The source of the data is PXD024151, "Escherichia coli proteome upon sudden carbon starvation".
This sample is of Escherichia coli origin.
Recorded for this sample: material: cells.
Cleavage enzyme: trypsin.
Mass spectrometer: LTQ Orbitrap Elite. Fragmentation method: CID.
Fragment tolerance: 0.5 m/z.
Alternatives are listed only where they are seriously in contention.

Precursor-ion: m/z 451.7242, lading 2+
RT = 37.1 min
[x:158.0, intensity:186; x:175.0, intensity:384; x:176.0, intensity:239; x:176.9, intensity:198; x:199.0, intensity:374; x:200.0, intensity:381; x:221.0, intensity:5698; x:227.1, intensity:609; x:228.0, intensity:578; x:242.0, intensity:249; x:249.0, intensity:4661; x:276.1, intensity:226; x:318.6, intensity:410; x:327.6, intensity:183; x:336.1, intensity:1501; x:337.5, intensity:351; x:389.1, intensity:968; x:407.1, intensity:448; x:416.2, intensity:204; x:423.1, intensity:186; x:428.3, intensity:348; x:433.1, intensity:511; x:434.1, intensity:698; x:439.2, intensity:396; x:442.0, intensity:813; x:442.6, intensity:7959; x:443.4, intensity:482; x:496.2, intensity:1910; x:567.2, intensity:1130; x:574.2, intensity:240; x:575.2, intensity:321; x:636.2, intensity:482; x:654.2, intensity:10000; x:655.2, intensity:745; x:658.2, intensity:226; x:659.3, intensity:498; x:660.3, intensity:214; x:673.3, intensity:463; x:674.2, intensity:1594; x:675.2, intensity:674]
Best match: TFSAGYTR 0.99
PTMs: none | Backbone bonds with an ion: 6 of 7 | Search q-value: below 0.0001 | From protein: Ribonuclease HI (rnhA, P0A7Y6) | Protein positions: 34-41 | Taxon: Escherichia coli | Residues whose order the peaks leave open: T1-F2
Identified fragments:
| m/z | ion |
|---|---|
| 654.2 | y(6)+ |
| 442.6 | p-H2O++ |
| 221.0 | a(2)+ |
| 249.0 | b(2)+ |
| 496.2 | y(4)+ |
| 336.1 | b(3)+ |
| 567.2 | y(5)+ |
| 389.1 | b(4)-H2O+ |
| 655.2 | y(6)+ 13C |
| 636.2 | y(6)-H2O+ |
| 407.1 | b(4)+ |
| 439.2 | y(3)+ |
| 175.0 | y(1)+ |
| 276.1 | y(2)+ |
| 158.0 | y(1)-NH3+ |